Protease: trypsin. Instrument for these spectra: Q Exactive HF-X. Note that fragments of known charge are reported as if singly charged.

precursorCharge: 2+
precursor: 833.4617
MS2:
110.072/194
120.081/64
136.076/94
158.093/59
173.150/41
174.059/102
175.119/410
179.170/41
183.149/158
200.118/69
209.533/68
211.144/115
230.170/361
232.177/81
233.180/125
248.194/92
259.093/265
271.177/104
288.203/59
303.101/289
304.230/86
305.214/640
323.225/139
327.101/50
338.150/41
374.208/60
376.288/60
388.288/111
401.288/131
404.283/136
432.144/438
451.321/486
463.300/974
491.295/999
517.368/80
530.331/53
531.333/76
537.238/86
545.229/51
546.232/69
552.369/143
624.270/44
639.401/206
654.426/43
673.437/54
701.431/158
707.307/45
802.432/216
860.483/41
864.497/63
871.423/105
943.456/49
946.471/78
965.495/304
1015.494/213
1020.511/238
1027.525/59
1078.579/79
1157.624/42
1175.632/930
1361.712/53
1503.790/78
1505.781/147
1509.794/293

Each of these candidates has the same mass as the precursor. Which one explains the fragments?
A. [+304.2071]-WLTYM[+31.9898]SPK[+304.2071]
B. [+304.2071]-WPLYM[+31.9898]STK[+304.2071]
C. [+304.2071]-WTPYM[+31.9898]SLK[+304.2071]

It's B: [+304.2071]-WPLYM[+31.9898]STK[+304.2071].

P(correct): 0.90
Peak assignments: 451.321 y1, 552.369 y2, 639.401 y3, 802.432 y4, 965.495 y5, 1078.579 y6, 1175.632 y7, 491.295 b1, 701.431 b3, 864.497 b4, 1027.525 b5, 1157.624 y7-H2O, 463.300 a1, 673.437 a3, 183.149 internal PL-CO, 211.144 internal PL, 327.101 internal YM[+31.9898], 374.208 internal PLY, 537.238 internal PLYM[+31.9898], 624.270 internal PLYM[+31.9898]S, 136.076 immonium Y, 305.214 tag ion